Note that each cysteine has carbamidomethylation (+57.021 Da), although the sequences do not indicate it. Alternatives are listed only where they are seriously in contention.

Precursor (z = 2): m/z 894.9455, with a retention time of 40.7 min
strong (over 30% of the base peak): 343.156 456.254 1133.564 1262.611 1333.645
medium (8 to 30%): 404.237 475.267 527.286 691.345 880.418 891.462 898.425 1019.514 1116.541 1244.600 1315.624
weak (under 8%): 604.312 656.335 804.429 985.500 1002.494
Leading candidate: [+27.9949]-VSAGLAENQSLSEAWAK, probability 0.75; or VS[+27.9949]AGLAENQSLSEAWAK, probability 0.10
Same sequence; the site is what is uncertain.
Species: Arabidopsis thaliana | Observed mass: 1787.876 Da
Peaks accounted for (top candidate): y12 1333.65 | y11 1262.61 | y10 1133.56 | b5 456.25 | y6 691.35 | y8 891.46 | y11-H2O 1244.60 | y12-H2O 1315.62 | y4 475.27 | y9 1019.51 | y3 404.24 | b9-H2O 880.42 | b6 527.29 | y10-NH3 1116.54 | b9 898.43 | y7 804.43 | y9-NH3 1002.49 | y5 604.31 | b7 656.34

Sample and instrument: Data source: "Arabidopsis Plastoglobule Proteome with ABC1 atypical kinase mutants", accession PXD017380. Sample source (organism): Arabidopsis thaliana. The sample: strain: Col-0; time: 2.5 weeks growth; medium: soil, 16 hour photoperiod. The peptides result from digestion with trypsin. Tandem mass spectra were obtained on Q Exactive.